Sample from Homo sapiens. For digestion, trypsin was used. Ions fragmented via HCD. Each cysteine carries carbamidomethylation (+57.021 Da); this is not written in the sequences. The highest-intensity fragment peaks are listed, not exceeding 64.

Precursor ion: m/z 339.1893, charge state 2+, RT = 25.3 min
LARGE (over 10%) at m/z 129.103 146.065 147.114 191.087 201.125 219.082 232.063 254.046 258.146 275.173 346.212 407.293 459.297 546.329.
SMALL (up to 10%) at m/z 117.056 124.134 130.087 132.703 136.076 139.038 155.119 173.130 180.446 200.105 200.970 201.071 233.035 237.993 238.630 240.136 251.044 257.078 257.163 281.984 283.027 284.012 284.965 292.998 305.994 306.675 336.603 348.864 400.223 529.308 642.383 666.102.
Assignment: MSLAQK (confidence 0.99)
Calculated mass: 676.3578 Da | Mass error: +9.2 ppm | Species: Homo sapiens | Order taken from the database: none
Marked peaks:
129.103  y1-H2O
130.087  y1-NH3
147.114  y1
173.130  int(SL-CO)
191.087  a2
200.105  int(AQ)
201.071  b2-H2O
201.125  int(SL)
219.082  b2
257.163  y2-H2O
258.146  y2-NH3
275.173  y2
346.212  y3
400.223  int(SLAQ)
459.297  y4
529.308  y5-NH3
546.329  y5